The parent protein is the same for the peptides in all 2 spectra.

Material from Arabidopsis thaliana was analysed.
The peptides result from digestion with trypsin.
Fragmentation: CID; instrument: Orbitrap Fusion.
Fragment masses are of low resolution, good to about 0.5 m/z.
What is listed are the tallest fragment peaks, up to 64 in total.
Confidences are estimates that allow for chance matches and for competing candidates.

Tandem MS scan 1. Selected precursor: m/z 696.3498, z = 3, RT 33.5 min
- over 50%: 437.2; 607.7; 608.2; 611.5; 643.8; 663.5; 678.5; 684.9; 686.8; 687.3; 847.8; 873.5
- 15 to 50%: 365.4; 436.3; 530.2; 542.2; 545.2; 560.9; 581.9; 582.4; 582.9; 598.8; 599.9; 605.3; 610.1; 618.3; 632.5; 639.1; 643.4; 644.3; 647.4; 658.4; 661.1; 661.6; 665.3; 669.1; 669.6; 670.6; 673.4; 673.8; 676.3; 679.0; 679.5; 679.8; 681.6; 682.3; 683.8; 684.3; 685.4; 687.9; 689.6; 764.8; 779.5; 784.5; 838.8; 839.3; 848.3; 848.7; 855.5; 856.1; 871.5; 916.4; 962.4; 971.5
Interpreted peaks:
542.2: y4
784.5: y6 +KN
871.5: y7 +S
607.7: y10++ +SQQ
665.3: y11++ +D
779.5: y13++ +LD
847.8: y14++ +H
916.4: y15++ +H
611.5: y15+++
663.5: y17+++ +GV
530.2: b5
643.4: b6 +L
873.5: b8 +DD
545.2: b10++ +SQ
855.5: b8-H2O
Peptide candidates:
- VGVHHLDDSQQSKNFTFK, 0.99

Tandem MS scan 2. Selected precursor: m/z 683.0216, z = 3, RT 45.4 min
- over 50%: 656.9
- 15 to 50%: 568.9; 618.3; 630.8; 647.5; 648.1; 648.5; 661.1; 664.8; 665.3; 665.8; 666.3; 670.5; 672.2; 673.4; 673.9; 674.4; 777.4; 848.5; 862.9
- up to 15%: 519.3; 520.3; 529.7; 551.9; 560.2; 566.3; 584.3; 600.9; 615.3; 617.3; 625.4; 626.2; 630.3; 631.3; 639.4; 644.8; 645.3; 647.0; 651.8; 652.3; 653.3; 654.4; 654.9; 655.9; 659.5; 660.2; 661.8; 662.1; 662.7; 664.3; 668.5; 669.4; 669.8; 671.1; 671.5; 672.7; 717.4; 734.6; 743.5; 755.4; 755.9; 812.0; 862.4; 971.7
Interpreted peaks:
519.3: y5
618.3: y6 +V
717.4: y7 +V
848.5: y8 +M
755.4: y14++
812.0: y15++ +L
625.4: b5
665.8: b11++
656.9: b11-H2O++
529.7: y10++ or b14+++
Peptide candidates:
- C(+57.02)YTLSVKHPLMVVGTADR, 0.99

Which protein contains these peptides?
Protein RAE1 (RAE1, Q38942).

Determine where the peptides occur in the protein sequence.
CYTLSVKHPLMVVGTADR (158-175), VGVHHLDDSQQSKNFTFK (221-238).

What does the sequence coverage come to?
Residue count: 36 covered of 349 total (10%).